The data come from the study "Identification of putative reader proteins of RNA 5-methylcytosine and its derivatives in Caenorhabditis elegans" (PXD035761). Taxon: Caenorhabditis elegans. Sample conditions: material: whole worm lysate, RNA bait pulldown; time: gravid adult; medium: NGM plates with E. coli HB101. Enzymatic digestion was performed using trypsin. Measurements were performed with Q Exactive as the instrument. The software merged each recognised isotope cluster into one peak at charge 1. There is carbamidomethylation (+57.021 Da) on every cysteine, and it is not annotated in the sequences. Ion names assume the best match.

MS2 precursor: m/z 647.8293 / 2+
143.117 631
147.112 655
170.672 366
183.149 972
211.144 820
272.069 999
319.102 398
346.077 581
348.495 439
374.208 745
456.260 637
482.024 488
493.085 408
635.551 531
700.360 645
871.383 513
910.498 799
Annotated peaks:
| m/z | ion |
|---|---|
| 147.112 | y1+ |
| 700.360 | y5+ |
| 910.498 | y7+ |
| 272.069 | b2+ |
| 374.208 | PIY internal |
Match: (-17.03)-QCIPIYVQYK (highly likely)
Mods: cyclisation to pyroglutamate on the N-terminus
Error: +1.0 ppm
Matched intensity: 36%
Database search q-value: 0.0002
Source protein: Transthyretin-like family protein (ttr-14, Q22192)
Order taken from the database: Q1-C2, P4-I5, Y6-Y9